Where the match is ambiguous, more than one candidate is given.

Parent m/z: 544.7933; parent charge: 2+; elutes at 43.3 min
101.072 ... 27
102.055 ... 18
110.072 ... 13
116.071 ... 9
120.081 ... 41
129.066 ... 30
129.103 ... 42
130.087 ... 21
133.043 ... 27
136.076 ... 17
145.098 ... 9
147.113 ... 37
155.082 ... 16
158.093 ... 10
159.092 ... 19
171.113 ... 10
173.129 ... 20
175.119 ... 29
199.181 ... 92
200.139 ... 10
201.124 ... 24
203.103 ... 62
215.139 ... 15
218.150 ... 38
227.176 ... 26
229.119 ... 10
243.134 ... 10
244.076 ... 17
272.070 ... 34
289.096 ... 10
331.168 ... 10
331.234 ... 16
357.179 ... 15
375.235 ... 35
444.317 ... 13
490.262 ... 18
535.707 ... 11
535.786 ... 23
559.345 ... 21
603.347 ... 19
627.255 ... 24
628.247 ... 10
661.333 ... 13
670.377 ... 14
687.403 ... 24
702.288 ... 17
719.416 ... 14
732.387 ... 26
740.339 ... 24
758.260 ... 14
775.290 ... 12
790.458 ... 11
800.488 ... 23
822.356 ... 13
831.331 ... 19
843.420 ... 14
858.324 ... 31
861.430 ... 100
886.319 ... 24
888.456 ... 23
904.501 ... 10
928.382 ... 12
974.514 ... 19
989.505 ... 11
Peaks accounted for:
ion	m/z
a1	101.072
y1-H2O	129.103
y1-NH3	130.087
imm(C(cam))	133.043
y1	147.113
y2-H2O	200.139
y2-NH3	201.124
y2	218.150
b2-NH3	272.070
b2	289.096
y3	331.234
internal-LQD	357.179
y4	444.317
prec-H2O 2+	535.786
y5	559.345
b5-H2O	627.255
y6-NH3	670.377
y6	687.403
b6-H2O	740.339
y7	800.488
Suggested sequence: QC(+57.02)LQDLLAK - 99%
Modified residues: carbamidomethylation on C2
Formula: C46H81N13O15S
Precursor mass error: +2.3 ppm
Cleavages seen: 7 of 8
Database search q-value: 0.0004
Order not fixed by the main ion series: Q1-C2

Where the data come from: The biological source of the sample is Actinia fragacea. Conditions of this sample: extract: SDT buffer protein extract, trypsin digest. Proteolytic enzyme: trypsin. Fragmentation: HCD; instrument: Q Exactive HF.